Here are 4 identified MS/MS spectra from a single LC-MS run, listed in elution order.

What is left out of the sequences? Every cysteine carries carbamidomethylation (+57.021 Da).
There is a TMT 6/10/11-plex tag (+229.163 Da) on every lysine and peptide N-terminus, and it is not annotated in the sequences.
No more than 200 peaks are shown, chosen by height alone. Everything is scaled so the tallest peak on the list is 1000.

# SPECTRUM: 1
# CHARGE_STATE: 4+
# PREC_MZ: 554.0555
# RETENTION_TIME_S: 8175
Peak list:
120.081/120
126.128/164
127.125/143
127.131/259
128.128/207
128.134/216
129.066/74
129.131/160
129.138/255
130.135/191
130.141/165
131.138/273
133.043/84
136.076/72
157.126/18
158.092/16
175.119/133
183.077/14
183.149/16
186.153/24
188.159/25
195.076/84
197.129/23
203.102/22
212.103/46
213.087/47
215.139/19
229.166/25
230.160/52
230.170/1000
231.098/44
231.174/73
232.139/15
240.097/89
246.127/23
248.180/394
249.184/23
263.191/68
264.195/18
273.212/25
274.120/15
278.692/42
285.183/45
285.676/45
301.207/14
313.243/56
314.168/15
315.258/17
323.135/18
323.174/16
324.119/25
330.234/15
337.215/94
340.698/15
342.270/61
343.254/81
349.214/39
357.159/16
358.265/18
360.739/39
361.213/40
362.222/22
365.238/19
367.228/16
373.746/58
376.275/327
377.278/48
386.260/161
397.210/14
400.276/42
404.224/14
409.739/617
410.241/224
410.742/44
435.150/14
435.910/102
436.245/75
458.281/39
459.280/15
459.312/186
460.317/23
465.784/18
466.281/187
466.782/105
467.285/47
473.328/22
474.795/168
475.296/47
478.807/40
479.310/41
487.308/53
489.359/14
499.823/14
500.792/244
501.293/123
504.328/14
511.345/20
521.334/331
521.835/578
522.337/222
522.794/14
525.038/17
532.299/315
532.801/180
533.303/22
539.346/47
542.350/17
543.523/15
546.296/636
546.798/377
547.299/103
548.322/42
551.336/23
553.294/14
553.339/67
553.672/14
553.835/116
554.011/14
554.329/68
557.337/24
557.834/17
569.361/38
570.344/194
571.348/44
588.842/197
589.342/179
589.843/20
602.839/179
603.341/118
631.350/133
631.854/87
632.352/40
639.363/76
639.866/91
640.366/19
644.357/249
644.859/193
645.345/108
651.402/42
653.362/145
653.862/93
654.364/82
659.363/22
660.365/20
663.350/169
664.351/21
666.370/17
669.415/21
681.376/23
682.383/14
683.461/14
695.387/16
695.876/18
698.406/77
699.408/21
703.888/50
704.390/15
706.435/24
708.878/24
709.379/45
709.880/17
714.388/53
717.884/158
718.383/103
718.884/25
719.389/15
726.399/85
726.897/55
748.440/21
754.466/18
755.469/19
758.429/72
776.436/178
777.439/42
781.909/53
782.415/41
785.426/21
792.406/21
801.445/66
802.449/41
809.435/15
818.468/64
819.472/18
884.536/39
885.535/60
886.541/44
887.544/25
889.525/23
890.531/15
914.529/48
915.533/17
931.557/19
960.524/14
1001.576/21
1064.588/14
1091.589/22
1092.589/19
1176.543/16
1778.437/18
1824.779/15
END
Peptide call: GIRFDLCLTEQQM[+15.9949]K - probable
Elemental formula: C90[13C]8H163N23[15N]2O28S2
Source protein: Large ribosomal subunit protein bL19m (MRPL19, P49406)
Species: Homo sapiens
Order not fixed by the main ion series: G1-I2, F4-D5, Q12-M13
Assigned peaks: 230.17 = whole tag | 546.30 = b7^2+ | 409.74 = b5^2+ | 546.80 = b7^2+ isotope | 376.28 = y1 | 131.14 = reporter | 127.13 = reporter | 129.14 = reporter | 644.36 = b9-H2O^2+ | 410.24 = b5^2+ isotope | 128.13 = reporter | 128.13 = reporter | 644.86 = b9-H2O^2+ isotope | 130.14 = reporter | 466.28 = b6^2+ | 459.31 = y2-CH4SO | 602.84 = b8^2+ | 130.14 = reporter | 126.13 = reporter | 129.13 = reporter | 717.88 = b10^2+ | 653.36 = b9^2+ | 127.13 = reporter | 120.08 = immonium F | 603.34 = b8^2+ isotope | 466.78 = b6^2+ isotope | 547.30 = b7^2+ 2nd isotope | 718.38 = b10^2+ isotope | 653.86 = b9^2+ isotope | 133.04 = immonium C(cam) | 654.36 = b9^2+ 2nd isotope | 231.17 = whole tag isotope | 801.45 = b5-NH3 | 818.47 = b5 | 781.91 = b11^2+ | 377.28 = y1 isotope | 914.53 = b6-NH3 | 539.35 = b3-NH3 | 467.29 = b6^2+ 2nd isotope | 410.74 = b5^2+ 2nd isotope | 278.69 = b3^2+ | 400.28 = b2 | 802.45 = b5-NH3 isotope | 782.42 = b11^2+ isotope | 718.88 = b10^2+ 2nd isotope | 708.88 = b10-H2O^2+ | 460.32 = y2-CH4SO isotope | 1091.59 = b7 | 1092.59 = b7 isotope | 931.56 = b6 | 358.27 = y1-H2O | 819.47 = b5 isotope | 915.53 = b6-NH3 isotope | 719.39 = b10^2+ 3rd isotope

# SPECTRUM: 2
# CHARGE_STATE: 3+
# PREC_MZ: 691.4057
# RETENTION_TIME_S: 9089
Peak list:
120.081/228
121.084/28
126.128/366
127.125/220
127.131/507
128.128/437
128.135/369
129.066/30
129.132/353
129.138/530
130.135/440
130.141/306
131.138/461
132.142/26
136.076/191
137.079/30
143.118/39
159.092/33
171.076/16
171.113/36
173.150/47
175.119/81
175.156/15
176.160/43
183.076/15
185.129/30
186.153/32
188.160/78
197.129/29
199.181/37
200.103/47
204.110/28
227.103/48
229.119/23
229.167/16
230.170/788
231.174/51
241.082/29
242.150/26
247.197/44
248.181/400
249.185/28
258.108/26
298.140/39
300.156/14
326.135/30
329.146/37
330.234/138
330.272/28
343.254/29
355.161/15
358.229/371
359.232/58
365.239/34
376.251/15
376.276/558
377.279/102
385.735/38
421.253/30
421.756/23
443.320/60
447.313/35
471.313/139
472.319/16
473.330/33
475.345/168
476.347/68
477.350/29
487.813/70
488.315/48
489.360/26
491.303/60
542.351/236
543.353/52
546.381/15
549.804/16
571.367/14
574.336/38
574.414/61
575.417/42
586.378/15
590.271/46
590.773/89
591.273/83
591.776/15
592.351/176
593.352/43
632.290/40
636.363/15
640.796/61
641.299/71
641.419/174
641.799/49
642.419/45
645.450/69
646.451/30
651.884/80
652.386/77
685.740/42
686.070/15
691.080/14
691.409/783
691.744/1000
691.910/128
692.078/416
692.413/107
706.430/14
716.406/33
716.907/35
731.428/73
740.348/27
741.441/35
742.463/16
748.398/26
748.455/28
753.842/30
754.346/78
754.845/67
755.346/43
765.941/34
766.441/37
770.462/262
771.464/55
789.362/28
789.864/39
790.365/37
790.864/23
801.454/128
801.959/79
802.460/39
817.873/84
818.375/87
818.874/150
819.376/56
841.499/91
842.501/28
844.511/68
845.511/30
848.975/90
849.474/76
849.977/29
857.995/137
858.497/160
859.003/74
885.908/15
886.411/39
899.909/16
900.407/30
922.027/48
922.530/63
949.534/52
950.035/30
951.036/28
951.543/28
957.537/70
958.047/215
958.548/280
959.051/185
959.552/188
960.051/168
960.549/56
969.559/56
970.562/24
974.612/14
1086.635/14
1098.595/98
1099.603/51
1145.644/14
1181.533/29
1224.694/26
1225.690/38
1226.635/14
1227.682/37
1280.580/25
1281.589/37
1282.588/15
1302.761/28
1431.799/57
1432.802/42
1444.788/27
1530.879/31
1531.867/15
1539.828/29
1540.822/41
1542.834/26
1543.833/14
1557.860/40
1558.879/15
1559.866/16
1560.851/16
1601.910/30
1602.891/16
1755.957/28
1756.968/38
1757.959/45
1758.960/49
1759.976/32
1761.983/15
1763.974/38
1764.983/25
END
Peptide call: QIAVEAQEILRTDK - confident
Elemental formula: C85[13C]8H160N22[15N]2O28
Source protein: Flotillin-2 (FLOT2, Q14254)
Species: Homo sapiens
Order not fixed by the main ion series: none
Assigned peaks: 691.74 = precursor^3+ isotope | 230.17 = whole tag | 691.41 = precursor^3+ | 376.28 = y1 | 129.14 = reporter | 127.13 = reporter | 131.14 = reporter | 130.14 = reporter | 128.13 = reporter | 692.08 = precursor^3+ 2nd isotope | 358.23 = b1 | 128.14 = reporter | 126.13 = reporter | 129.13 = reporter | 130.14 = reporter | 770.46 = b5 | 542.35 = b3 | 127.13 = reporter | 592.35 = y3 | 641.42 = b4 | 858.50 = y13^2+ isotope | 471.31 = b2 | 330.23 = a1 | 858.00 = y13^2+ | 801.45 = y12^2+ | 692.41 = precursor^3+ 3rd isotope | 377.28 = y1 isotope | 1098.60 = b8 | 841.50 = b6 | 848.98 = b13^2+ | 651.88 = y9^2+ | 801.96 = y12^2+ isotope | 652.39 = y9^2+ isotope | 849.47 = b13^2+ isotope | 859.00 = y13^2+ 2nd isotope | 731.43 = y4-NH3 | 487.81 = y6^2+ | 844.51 = y5-NH3 | 443.32 = a2 | 491.30 = y2 | 359.23 = b1 isotope | 1431.80 = y10 | 969.56 = b7 | 771.46 = b5 isotope | 543.35 = b3 isotope | 1099.60 = b8 isotope | 231.17 = whole tag isotope | 488.32 = y6^2+ isotope | 642.42 = b4 isotope | 593.35 = y3 isotope | 685.74 = precursor-NH3^3+ | 1432.80 = y10 isotope | 802.46 = y12^2+ 2nd isotope | 574.34 = y3-H2O | 766.44 = y11^2+ isotope | 329.15 = internal EAQ | 716.91 = y10^2+ isotope | 765.94 = y11^2+ | 716.41 = y10^2+ | 1530.88 = y11 | 1601.91 = y12 | 845.51 = y5-NH3 isotope | 849.98 = b13^2+ 2nd isotope | 1302.76 = y9 | 748.46 = y4 | 842.50 = b6 isotope | 132.14 = reporter isotope | 970.56 = b7 isotope | 472.32 = b2 isotope | 742.46 = a5 | 686.07 = precursor-NH3^3+ isotope | 300.16 = internal AVE | 1086.64 = y7-NH3 | 974.61 = y6

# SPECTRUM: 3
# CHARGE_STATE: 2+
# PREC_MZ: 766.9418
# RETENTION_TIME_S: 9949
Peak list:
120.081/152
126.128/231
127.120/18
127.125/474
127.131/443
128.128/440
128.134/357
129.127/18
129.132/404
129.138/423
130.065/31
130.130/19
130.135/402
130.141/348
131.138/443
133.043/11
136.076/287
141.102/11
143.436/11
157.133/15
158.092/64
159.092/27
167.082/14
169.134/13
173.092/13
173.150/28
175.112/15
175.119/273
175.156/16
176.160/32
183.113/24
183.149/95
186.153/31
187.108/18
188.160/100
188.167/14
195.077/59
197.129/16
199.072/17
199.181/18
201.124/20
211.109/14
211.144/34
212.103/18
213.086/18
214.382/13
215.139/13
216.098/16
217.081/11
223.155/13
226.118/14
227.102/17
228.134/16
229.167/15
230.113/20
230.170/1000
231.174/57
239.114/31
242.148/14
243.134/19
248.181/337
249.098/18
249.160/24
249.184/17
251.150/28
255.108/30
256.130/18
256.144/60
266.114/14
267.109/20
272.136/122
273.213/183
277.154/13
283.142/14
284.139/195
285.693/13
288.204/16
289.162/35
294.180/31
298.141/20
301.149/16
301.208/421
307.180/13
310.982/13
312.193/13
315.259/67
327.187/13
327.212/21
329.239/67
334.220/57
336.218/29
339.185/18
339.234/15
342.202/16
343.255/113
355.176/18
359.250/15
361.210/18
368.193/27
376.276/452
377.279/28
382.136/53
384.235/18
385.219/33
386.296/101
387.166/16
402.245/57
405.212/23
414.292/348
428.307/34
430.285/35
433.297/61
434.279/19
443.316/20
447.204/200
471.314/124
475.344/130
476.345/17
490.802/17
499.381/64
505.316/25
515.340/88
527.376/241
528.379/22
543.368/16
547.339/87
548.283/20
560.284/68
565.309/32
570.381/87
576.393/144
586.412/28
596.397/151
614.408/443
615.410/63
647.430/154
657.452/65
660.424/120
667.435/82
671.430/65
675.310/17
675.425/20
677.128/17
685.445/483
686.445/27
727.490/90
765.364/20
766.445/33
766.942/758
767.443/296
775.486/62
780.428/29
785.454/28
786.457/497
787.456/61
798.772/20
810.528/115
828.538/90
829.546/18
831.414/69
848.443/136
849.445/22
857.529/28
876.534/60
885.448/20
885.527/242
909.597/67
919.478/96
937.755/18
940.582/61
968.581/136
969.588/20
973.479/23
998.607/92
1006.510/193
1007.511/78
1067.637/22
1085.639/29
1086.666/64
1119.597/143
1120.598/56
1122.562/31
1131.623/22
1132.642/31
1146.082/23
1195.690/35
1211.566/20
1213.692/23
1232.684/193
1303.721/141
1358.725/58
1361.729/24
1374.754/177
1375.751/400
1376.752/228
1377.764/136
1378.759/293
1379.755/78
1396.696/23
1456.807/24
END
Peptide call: ALLSAPWYLNR - confident
Elemental formula: C70[13C]4H114N17[15N]O17
Source protein: Beta-hexosaminidase subunit alpha (HEXA, P06865)
Species: Homo sapiens
Order not fixed by the main ion series: P6-W7
Assigned peaks: 230.17 = whole tag | 766.94 = precursor^2+ | 685.45 = b5 | 127.13 = reporter | 131.14 = reporter | 127.13 = reporter | 614.41 = b4 | 128.13 = reporter | 129.14 = reporter | 301.21 = b1 | 129.13 = reporter | 130.14 = reporter | 128.13 = reporter | 130.14 = reporter | 414.29 = b2 | 767.44 = precursor^2+ isotope | 136.08 = immonium Y | 175.12 = y1 | 527.38 = b3 | 126.13 = reporter | 447.20 = internal PWY | 1232.68 = y10 | 1006.51 = y8 | 273.21 = a1 | 596.40 = b4-H2O | 1119.60 = y9 | 968.58 = b7 | 848.44 = y6 | 272.14 = y2-NH3 | 386.30 = a2 | 919.48 = y7 | 667.44 = b5-H2O | 1007.51 = y8 isotope | 831.41 = y6-NH3 | 560.28 = internal PWYL | 657.45 = a5 | 499.38 = a3 | 158.09 = y1-NH3 | 615.41 = b4 isotope | 940.58 = a7 | 231.17 = whole tag isotope | 402.25 = y3 | 1120.60 = y9 isotope | 289.16 = y2 | 385.22 = y3-NH3 | 565.31 = y4 | 586.41 = a4 | 159.09 = immonium W | 686.45 = b5 isotope | 849.45 = y6 isotope | 528.38 = b3 isotope | 548.28 = y4-NH3 | 969.59 = b7 isotope | 130.13 = reporter | 127.12 = reporter | 129.13 = reporter | 355.18 = internal APW | 256.13 = internal SAP | 384.24 = y3-H2O

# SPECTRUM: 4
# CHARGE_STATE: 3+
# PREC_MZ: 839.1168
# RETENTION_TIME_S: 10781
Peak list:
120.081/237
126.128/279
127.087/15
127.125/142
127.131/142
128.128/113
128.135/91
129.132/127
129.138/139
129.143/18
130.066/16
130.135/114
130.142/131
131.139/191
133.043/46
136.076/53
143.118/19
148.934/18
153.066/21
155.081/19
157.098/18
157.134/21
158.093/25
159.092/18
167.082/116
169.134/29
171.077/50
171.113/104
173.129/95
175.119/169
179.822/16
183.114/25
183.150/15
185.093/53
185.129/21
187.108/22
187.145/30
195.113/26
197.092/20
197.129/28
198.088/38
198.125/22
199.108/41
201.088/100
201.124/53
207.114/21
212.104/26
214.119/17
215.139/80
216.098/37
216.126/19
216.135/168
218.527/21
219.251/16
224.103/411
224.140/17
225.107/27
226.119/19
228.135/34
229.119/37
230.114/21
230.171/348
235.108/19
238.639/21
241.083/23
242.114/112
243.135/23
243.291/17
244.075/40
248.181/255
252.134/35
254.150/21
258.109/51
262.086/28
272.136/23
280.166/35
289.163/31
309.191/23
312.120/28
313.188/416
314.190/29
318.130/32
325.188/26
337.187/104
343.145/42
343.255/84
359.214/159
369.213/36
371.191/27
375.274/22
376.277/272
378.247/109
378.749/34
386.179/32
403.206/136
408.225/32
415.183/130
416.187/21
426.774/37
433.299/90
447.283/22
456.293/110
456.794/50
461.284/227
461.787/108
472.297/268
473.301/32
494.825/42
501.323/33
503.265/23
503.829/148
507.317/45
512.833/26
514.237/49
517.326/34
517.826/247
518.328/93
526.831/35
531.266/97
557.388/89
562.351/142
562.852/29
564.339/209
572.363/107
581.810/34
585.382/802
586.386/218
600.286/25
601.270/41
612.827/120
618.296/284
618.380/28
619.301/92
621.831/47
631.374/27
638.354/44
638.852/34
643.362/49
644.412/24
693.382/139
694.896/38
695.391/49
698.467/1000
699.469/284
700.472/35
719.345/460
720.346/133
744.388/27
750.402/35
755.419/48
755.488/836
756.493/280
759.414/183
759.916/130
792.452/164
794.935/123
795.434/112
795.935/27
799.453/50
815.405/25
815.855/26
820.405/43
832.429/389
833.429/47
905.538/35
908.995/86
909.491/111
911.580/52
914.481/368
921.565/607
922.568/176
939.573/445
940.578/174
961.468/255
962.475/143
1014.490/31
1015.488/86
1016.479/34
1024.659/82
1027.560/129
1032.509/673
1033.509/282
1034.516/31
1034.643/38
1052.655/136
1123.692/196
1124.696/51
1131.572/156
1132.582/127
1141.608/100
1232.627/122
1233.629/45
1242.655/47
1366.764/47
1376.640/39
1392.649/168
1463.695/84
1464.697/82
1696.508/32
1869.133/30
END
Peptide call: ELLLGPSIACTVAELTSQNNR - confident
Elemental formula: C104[13C]4H184N29[15N]O36S
Source protein: Conserved oligomeric Golgi complex subunit 3 (COG3, Q96JB2)
Species: Homo sapiens
Order not fixed by the main ion series: P6-S7
Assigned peaks: 698.47 = b4 | 755.49 = b5 | 585.38 = b3 | 1032.51 = y9 | 921.57 = b7-H2O | 719.35 = y6 | 939.57 = b7 | 224.10 = internal GPS-H2O | 832.43 = y7 | 230.17 = whole tag | 699.47 = b4 isotope | 618.30 = y5 | 1033.51 = y9 isotope | 756.49 = b5 isotope | 126.13 = reporter | 472.30 = b2 | 961.47 = y8 | 586.39 = b3 isotope | 1123.69 = b9 | 131.14 = reporter | 922.57 = b7-H2O isotope | 940.58 = b7 isotope | 175.12 = y1 | 1392.65 = y12 | 359.21 = b1 | 1131.57 = y10 | 962.48 = y8 isotope | 127.13 = reporter | 127.13 = reporter | 129.14 = reporter | 403.21 = y3 | 1052.66 = b8 | 720.35 = y6 isotope | 130.14 = reporter | 129.13 = reporter | 1132.58 = y10 isotope | 1232.63 = y11 | 167.08 = internal PS-H2O | 130.14 = reporter | 128.13 = reporter | 242.11 = internal GPS | 171.11 = internal LG | 201.09 = internal AE | 531.27 = y4 | 173.13 = internal SI-CO | 619.30 = y5 isotope | 128.14 = reporter | 557.39 = a3 | 1015.49 = y9-NH3 | 1463.70 = y13 | 1464.70 = y13 isotope | 1024.66 = a8 | 215.14 = internal LT | 201.12 = internal SI | 185.09 = internal PS | 911.58 = a7 | 1124.70 = b9 isotope | 514.24 = y4-NH3 | 1366.76 = b11-H2O | 833.43 = y7 isotope | 133.04 = immonium C(cam) | 1233.63 = y11 isotope | 601.27 = y5-NH3 | 244.08 = internal CT-H2O | 1034.64 = b8-H2O | 198.09 = internal SQ-H2O | 216.10 = internal SQ | 369.21 = internal PSIA | 700.47 = b4 2nd isotope | 386.18 = y3-NH3 | 473.30 = b2 isotope | 1034.52 = y9 2nd isotope | 289.16 = y2 | 1014.49 = y9-H2O | 187.15 = internal LT-CO | 197.13 = internal LT-H2O | 262.09 = internal CT | 225.11 = internal GPS-H2O isotope | 158.09 = y1-NH3 | 183.11 = internal SI-H2O | 600.29 = y5-H2O | 815.41 = y7-NH3 | 243.14 = internal EL | 272.14 = y2-NH3 | 157.13 = internal IA-CO | 185.13 = internal IA | 155.08 = internal GP | 143.12 = internal LG-CO | 157.10 = internal PS-CO | 129.14 = reporter | 127.09 = internal GP-CO

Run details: In terms of species, the sample is from Homo sapiens. Conditions of this sample: material: lung tissue; clinical group: never-smoker lung adenocarcinoma without EGFR or ALK alteration; extract: tryptic peptides, high-pH reversed-phase fraction, global proteome; fraction: 19. Cleavage enzyme: trypsin. Fragmentation was carried out by HCD, with Q Exactive as the instrument.